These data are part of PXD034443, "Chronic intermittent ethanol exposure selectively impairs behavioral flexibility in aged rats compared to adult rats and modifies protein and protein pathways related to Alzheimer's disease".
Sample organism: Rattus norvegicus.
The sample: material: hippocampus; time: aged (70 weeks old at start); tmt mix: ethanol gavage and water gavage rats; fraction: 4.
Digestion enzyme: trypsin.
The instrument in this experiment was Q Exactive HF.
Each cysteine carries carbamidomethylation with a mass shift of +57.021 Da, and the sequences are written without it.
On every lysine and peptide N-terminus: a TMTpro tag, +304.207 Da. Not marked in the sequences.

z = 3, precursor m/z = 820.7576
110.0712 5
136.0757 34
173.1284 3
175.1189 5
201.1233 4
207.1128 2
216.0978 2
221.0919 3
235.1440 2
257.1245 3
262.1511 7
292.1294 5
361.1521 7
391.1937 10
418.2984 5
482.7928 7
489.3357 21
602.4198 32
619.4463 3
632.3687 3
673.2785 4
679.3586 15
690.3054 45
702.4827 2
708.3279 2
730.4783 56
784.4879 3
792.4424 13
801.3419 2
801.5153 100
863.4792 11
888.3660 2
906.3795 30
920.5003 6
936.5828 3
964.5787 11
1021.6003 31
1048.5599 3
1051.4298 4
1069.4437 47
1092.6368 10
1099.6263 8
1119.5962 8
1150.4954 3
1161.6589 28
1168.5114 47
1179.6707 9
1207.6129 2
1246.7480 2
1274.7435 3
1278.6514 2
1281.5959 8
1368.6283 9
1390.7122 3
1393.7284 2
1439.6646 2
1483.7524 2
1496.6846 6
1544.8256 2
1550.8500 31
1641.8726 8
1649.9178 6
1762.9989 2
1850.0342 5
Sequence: LAIQAYGASIVYSEPSDESR
Conf.: high
Next best: none
Modified residues: only the fixed ones
Molecular formula: C102[13C]7H171N25[15N]2O37
Precursor error: +0.2 ppm
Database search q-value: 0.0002
From protein: Serine racemase (Srr, Q76EQ0)
Residues the ladder does not order: S13-E14, P15-D17
What each peak is:
m/z 801.5153: b5
m/z 730.4783: b4
m/z 1069.4437: y9
m/z 1168.5114: y10
m/z 690.3054: y6
m/z 136.0757: immonium Y
m/z 602.4198: b3
m/z 1021.6003: b7
m/z 906.3795: y8
m/z 1161.6589: b9-H2O
m/z 489.3357: b2
m/z 964.5787: b6
m/z 1092.6368: b8
m/z 391.1937: y3
m/z 1368.6283: y12
m/z 1179.6707: b9
m/z 1281.5959: y11
m/z 262.1511: y2
m/z 1496.6846: y14
m/z 418.2984: b1
m/z 292.1294: AYG internal
m/z 175.1189: y1
m/z 673.2785: y6-NH3
m/z 201.1233: SI internal
m/z 1051.4298: y9-H2O
m/z 1274.7435: b10-H2O
m/z 173.1284: SI-CO internal
m/z 784.4879: b5-NH3
m/z 221.0919: YG internal
m/z 936.5828: a6
m/z 1150.4954: y10-H2O
m/z 801.3419: y7-H2O
m/z 1439.6646: y13
m/z 702.4827: a4
m/z 888.3660: y8-H2O
m/z 216.0978: GAS internal